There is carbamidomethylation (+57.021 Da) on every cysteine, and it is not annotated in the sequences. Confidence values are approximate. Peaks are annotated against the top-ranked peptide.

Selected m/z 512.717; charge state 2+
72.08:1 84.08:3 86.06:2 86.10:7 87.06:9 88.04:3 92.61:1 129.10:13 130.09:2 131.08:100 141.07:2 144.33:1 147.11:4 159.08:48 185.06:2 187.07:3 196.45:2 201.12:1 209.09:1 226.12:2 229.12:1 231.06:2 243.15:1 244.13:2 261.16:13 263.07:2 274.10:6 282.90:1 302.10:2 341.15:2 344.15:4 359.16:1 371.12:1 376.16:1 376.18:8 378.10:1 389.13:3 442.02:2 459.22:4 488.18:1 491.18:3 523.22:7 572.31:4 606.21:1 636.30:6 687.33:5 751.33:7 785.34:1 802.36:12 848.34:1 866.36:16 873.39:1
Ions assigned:
84.08  imm. K-NH3
86.10  imm. L/I
87.06  imm. N
88.04  imm. D
129.10  y1-H2O
130.09  y1-NH3
131.08  a2
141.07  b2-H2O
147.11  y1
159.08  b2
187.07  int. AD
201.12  int. DL-CO
229.12  int. DL
231.06  int. DD
243.15  y2-H2O
244.13  y2-NH3
261.16  y2
263.07  int. M(+15.99)D
274.10  b3
302.10  int. ADD
344.15  int. DDL
359.16  y3-NH3
371.12  b4-H2O
376.18  y3
389.13  b4
459.22  y4-CH4SO
491.18  int. DDLM(+15.99)
523.22  y4
572.31  y5-CH4SO
636.30  y5
687.33  y6-CH4SO
751.33  y6
802.36  y7-CH4SO
848.34  y7-H2O
866.36  y7
873.39  y8-CH4SO
Leading candidate: SADDLM(+15.99)DNK
Estimated confidence: 99%
Next best: none
Calculated monoisotopic mass: 1023.4179 Da | Bonds covered: 7 of 8 | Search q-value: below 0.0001 | Precursor neutral mass: 1023.419 Da | Order not shown by the fragments: S1-A2

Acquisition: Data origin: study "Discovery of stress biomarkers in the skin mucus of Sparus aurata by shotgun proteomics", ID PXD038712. The sample under study is from Sparus aurata. Sample details: material: skin mucus; treatment: hypoxia. Protease used: trypsin. The instrument in this experiment was Q Exactive.